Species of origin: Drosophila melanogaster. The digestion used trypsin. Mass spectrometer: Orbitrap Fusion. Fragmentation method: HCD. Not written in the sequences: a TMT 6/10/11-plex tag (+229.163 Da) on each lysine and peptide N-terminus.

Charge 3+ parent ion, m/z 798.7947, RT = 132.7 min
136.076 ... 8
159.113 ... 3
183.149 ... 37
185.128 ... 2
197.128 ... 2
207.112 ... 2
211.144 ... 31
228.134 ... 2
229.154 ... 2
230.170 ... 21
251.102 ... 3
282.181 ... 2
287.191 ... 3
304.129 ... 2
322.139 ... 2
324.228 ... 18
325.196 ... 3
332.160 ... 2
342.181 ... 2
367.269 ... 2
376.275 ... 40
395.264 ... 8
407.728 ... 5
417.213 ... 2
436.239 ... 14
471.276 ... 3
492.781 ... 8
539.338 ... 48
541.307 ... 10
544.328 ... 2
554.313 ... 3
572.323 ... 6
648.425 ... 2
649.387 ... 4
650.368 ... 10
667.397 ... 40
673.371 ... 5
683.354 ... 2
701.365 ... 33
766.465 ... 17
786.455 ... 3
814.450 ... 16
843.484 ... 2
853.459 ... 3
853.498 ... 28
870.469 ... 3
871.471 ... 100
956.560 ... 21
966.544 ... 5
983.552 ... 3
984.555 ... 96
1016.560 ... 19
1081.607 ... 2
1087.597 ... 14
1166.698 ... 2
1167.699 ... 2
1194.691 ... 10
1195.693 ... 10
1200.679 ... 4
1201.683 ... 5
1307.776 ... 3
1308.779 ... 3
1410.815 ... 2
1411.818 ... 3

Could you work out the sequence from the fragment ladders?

The 3+ precursor ion, m/z 798.7947, has neutral mass 2393.362 Da.

From a start of water plus a proton (19.018), the y ions read from the C-terminal end:
y1 376.275: +357.257 = K(+229.16)
y2 539.338: +163.063 = Y
y3 667.397: +128.059 = Q
y4 766.465: +99.068 = V
y5 853.498: +87.033 = S
y6 1016.560: +163.062 = Y
y7 1087.597: +71.037 = A
y8 1200.679: +113.082 = L/I
y10 1410.815: +210.136 = tentatively L/I + P, order unknown
Delta mass, final y ion to intact peptide (MH+): 983.55 = unidentified residues

b ladder, starting at 1.007 for a proton, read from the N-terminus:
b1 287.191: +286.184 = G with the terminal +229.16
b3 471.276: +184.085 = tentatively P + S, order unknown
b4 572.323: +101.047 = T
b5 701.365: +129.042 = E
b6 814.450: +113.085 = L/I
b7 871.471: +57.021 = G
b8 984.555: +113.084 = L/I
b9 1081.607: +97.052 = P
b10 1194.691: +113.084 = L/I
b11 1307.776: +113.085 = L/I

Sequence with mass gaps: G[184.085 Da]TELGLPLLAYSVQYK. Each L may be isoleucine.

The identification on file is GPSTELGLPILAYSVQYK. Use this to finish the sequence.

184.085 = PS (calculated 184.085)
Total: 2393.361 Da calculated, 2393.362 Da from the precursor.

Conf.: 99%
Identified fragments: y1 (376.275) | y2 (539.338) | y3 (667.397) | y4 (766.465) | y5 (853.498) | y6 (1016.560) | y7 (1087.597) | y8 (1200.679) | y10 (1410.815) | b1 (287.191) | b3 (471.276) | b4 (572.323) | b5 (701.365) | b6 (814.450) | b7 (871.471) | b8 (984.555) | b9 (1081.607) | b10 (1194.691) | b11 (1307.776) | y3-H2O (649.387) | y3-NH3 (650.368) | b4-H2O (554.313) | b5-H2O (683.354) | b7-H2O (853.459) | b8-H2O (966.544) | a4 (544.328) | a5 (673.371) | a6 (786.455) | a8 (956.560) | a10 (1166.698) | internal LP-CO (183.149) | internal LA (185.128) | internal LP (211.144) | internal VQ (228.134) | internal YS (251.102) | internal AYS-H2O (304.129) | internal AYS (322.139) | internal LPI (324.228) | internal PILA (395.264) | Imm-Y (136.076) | whole tag (230.170) | a10 isotope (1167.699) | b10 isotope (1195.693) | y8 isotope (1201.683) | b11 isotope (1308.779) | y10 isotope (1411.818)